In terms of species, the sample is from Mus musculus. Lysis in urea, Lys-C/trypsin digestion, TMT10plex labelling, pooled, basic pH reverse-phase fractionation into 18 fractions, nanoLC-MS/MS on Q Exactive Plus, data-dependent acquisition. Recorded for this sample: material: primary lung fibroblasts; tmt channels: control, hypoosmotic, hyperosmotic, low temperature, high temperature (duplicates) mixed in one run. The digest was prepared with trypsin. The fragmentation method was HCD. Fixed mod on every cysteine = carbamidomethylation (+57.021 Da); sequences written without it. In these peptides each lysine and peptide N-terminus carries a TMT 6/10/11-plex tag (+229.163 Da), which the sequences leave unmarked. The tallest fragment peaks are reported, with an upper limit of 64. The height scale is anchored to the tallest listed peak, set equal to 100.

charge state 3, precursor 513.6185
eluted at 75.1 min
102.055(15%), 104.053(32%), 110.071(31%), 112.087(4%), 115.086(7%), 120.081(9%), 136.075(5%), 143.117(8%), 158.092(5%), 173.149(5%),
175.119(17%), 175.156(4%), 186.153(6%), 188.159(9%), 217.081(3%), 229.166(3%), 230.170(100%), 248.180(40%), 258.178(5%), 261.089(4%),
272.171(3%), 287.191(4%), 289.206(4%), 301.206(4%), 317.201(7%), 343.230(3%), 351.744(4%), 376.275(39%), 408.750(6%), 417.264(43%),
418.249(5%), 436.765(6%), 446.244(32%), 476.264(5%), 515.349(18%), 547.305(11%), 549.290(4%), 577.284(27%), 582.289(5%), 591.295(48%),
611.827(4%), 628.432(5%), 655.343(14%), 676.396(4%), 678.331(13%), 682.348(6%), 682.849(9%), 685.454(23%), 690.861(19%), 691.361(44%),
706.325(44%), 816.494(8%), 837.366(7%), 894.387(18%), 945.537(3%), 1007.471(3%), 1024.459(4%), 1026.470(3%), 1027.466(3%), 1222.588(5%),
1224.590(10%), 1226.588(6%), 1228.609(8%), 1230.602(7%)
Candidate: SEMEMGLRK
Certainty: 0.99
Calculated monoisotopic mass: 1537.8362 Da | Explained intensity: 58% | Bond coverage: 8 of 8 | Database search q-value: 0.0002 | Protein: Hexokinase-1 (Hk1, P17710) | Species: Mus musculus | Residues whose order the peaks leave open: none
Labelled peaks:
102.055(15%) (imm(E)), 104.053(32%) (imm(M)), 110.071(31%) (n/a), 112.087(4%) (imm(R-NH3)), 115.086(7%) (n/a), 120.081(9%) (n/a), 136.075(5%) (n/a), 143.117(8%) (n/a), 158.092(5%) (n/a), 173.149(5%) (n/a),
175.119(17%) (n/a), 175.156(4%) (n/a), 186.153(6%) (n/a), 188.159(9%) (n/a), 217.081(3%) (n/a), 229.166(3%) (n/a), 230.170(100%) (tag ion), 248.180(40%) (n/a), 258.178(5%) (y2-NH3(2+)), 261.089(4%) (int(EM)),
272.171(3%) (n/a), 287.191(4%) (n/a), 289.206(4%) (a1), 301.206(4%) (n/a), 317.201(7%) (b1), 343.230(3%) (y4-NH3(2+)), 351.744(4%) (y4(2+)), 376.275(39%) (y1), 408.750(6%) (y5-NH3(2+)), 417.264(43%) (y5(2+)),
418.249(5%) (a2), 436.765(6%) (n/a), 446.244(32%) (b2), 476.264(5%) (n/a), 515.349(18%) (y2-NH3), 547.305(11%) (y7(2+)), 549.290(4%) (a3), 577.284(27%) (b3), 582.289(5%) (b8(2+)), 591.295(48%) (n/a),
611.827(4%) (y8(2+)), 628.432(5%) (y3-NH3), 655.343(14%) (n/a), 676.396(4%) (n/a), 678.331(13%) (a4), 682.348(6%) (n/a), 682.849(9%) (n/a), 685.454(23%) (y4-NH3), 690.861(19%) (n/a), 691.361(44%) (n/a),
706.325(44%) (b4), 816.494(8%) (y5-NH3), 837.366(7%) (b5), 894.387(18%) (b6), 945.537(3%) (y6-NH3), 1007.471(3%) (b7), 1024.459(4%) (n/a), 1026.470(3%) (n/a), 1027.466(3%) (n/a), 1222.588(5%) (n/a),
1224.590(10%) (n/a), 1226.588(6%) (n/a), 1228.609(8%) (n/a), 1230.602(7%) (n/a)